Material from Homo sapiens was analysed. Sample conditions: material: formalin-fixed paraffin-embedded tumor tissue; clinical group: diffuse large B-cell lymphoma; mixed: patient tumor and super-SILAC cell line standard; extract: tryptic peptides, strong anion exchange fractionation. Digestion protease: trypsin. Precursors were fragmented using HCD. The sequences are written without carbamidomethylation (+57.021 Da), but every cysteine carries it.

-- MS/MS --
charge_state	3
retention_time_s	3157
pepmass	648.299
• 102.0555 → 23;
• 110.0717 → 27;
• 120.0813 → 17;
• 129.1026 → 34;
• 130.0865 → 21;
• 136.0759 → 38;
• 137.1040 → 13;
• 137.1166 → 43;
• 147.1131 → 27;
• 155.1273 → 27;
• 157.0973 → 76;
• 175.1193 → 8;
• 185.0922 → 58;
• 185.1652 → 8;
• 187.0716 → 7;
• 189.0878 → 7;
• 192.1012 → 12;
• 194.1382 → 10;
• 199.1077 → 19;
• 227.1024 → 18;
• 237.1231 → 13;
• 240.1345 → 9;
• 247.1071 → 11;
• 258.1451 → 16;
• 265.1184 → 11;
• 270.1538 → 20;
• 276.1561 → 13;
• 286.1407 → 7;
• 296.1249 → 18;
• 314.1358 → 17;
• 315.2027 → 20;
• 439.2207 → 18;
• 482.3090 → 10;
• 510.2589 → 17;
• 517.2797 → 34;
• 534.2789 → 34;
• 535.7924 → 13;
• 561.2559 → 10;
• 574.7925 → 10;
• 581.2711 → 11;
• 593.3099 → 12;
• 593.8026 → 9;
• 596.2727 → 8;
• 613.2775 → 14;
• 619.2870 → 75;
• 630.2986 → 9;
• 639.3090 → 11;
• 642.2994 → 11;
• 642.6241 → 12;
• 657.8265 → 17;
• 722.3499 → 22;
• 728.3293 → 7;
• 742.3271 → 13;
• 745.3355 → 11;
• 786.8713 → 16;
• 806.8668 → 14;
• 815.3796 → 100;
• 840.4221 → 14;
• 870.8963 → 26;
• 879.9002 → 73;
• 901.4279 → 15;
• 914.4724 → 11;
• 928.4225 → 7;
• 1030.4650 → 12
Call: SPEGEQ[Deamidated]EDRPGLHAYEK
Confidence: near certain
Other contenders: none close
PTMs: deamidation on Q6
Chemical formula: C82H123N23O32
Calculated mass: 1941.8704 Da
Intensity explained: 65%
Cleavages seen: 13 of 16
Source protein: Lymphocyte-specific protein 1 (LSP1, P33241)
Organism: Homo sapiens
Measured neutral mass: 1941.875 Da
Order not fixed by the main ion series: P10-H13
Peak annotations: 102.0555 is E immonium | 110.0717 is H immonium | 129.1026 is y1-H2O | 130.0865 is y1-NH3 | 136.0759 is Y immonium | 147.1131 is y1 | 157.0973 is a2 | 185.0922 is b2 | 187.0716 is int EG | 199.1077 is int PE-CO | 227.1024 is int PE | 258.1451 is y2-H2O | 276.1561 is y2 | 286.1407 is a3 | 296.1249 is b3-H2O | 314.1358 is b3 | 439.2207 is y3 | 510.2589 is y4 | 535.7924 is y9^2+ | 593.3099 is y10^2+ | 619.2870 is y16^3+ | 642.2994 is parent-H2O^3+ | 642.6241 is parent-NH3^3+ | 657.8265 is y11^2+ | 722.3499 is y12^2+ | 786.8713 is y13^2+ | 806.8668 is y14-NH3^2+ | 815.3796 is y14^2+ | 870.8963 is y15-H2O^2+ | 879.9002 is y15^2+ | 914.4724 is y8 | 928.4225 is y16^2+